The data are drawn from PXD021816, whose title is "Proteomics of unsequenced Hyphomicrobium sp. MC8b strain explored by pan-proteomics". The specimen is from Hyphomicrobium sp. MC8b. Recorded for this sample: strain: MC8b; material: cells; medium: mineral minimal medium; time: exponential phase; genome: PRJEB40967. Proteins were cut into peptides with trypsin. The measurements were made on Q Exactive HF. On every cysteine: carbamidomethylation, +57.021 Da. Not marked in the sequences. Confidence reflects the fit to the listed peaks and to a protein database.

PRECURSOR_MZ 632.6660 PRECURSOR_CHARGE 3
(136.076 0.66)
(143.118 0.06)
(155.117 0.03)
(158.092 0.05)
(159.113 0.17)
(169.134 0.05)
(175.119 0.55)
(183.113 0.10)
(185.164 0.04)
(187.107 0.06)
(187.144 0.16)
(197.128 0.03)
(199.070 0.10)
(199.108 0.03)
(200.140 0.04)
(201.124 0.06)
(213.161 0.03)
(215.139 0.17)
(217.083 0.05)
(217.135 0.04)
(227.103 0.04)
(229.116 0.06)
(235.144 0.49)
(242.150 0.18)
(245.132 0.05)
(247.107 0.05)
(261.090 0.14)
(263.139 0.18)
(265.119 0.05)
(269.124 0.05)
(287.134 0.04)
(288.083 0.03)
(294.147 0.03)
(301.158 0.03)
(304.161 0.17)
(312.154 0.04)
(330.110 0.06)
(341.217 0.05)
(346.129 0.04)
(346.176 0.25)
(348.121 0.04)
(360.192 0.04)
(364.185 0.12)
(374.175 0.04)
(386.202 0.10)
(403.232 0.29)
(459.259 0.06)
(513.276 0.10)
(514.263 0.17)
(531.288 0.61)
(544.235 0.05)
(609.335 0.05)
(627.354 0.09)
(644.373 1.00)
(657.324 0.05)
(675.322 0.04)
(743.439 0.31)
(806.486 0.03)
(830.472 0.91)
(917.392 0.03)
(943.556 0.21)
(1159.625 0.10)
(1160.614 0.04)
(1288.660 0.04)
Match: VYTLMESEISVLQVER
Match probability: 99%
Alternative assignments: none close
Mods: none
Molecular formula: C83H138N20O28S
Theoretical neutral mass: 1894.9710 Da
Intensity explained: 90%
Bonds covered: 11 of 15
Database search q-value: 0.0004
Residues whose order the peaks leave open: V1-Y2, L4-E6, S7-E8
Labelled peaks:
| m/z | ion |
|---|---|
| 175.119 | y1 |
| 304.161 | y2 |
| 403.232 | y3 |
| 531.288 | y4 |
| 644.373 | y5 |
| 743.439 | y6 |
| 830.472 | y7 |
| 943.556 | y8 |
| 1159.625 | y10 |
| 263.139 | b2 |
| 364.185 | b3 |
| 158.092 | y1-NH3 |
| 287.134 | y2-NH3 |
| 386.202 | y3-NH3 |
| 513.276 | y4-H2O |
| 514.263 | y4-NH3 |
| 346.176 | b3-H2O |
| 459.259 | b4-H2O |
| 235.144 | a2 |
| 159.113 | int. SV-CO |
| 183.113 | int. IS-H2O |
| 185.164 | int. VL-CO |
| 187.107 | int. SV |
| 187.144 | int. TL-CO |
| 197.128 | int. TL-H2O |
| 199.070 | int. ES-H2O |
| 201.124 | int. IS |
| 213.161 | int. VL |
| 215.139 | int. TL |
| 217.083 | int. ES |
| 217.135 | int. LM-CO |
| 229.116 | int. VE |
| 242.150 | int. LQ |
| 245.132 | int. LM |
| 247.107 | int. YT-H2O |
| 261.090 | int. ME |
| 265.119 | int. YT |
| 330.110 | int. MES-H2O |
| 341.217 | int. VLQ |
| 348.121 | int. MES |
| 374.175 | int. LME |
| 136.076 | Imm-Y |